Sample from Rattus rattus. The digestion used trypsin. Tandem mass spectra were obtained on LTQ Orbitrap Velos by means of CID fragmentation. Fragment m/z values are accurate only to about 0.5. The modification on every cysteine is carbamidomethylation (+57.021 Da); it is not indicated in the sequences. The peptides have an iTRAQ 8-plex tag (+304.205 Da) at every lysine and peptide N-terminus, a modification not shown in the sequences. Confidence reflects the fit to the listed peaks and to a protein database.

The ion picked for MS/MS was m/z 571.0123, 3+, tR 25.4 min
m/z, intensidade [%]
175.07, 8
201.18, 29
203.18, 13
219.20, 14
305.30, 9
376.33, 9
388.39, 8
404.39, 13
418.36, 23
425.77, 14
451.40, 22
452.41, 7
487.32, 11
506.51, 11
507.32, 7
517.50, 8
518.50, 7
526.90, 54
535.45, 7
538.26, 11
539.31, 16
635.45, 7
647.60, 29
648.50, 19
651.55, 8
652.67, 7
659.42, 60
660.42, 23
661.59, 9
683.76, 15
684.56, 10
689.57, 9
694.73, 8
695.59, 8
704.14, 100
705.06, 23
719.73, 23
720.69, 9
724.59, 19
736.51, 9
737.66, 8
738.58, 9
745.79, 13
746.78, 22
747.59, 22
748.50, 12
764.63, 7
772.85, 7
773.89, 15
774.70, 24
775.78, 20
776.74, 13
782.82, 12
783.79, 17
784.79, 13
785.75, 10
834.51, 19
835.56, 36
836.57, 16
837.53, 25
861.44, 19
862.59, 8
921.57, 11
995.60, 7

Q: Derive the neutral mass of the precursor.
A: Neutral mass: 1710.015 Da; formula: (m/z − 1.00728) × 3.

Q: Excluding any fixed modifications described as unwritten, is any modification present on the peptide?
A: None to report.

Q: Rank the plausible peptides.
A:
1. LKSDTAAAAVR, 0.99

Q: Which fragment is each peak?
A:
- y_7, 659.42
- b_4^2, 526.90
- y_10^2, 647.60
- y_7+i, 660.42
- b_1, 418.36
- b_9^2, 719.73
- y_9, 861.44
- y_5, 487.32
- y_1, 175.07
- y_9+i, 862.59

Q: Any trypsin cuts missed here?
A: missed=1; after K2.

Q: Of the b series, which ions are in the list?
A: b1, b4 and b9.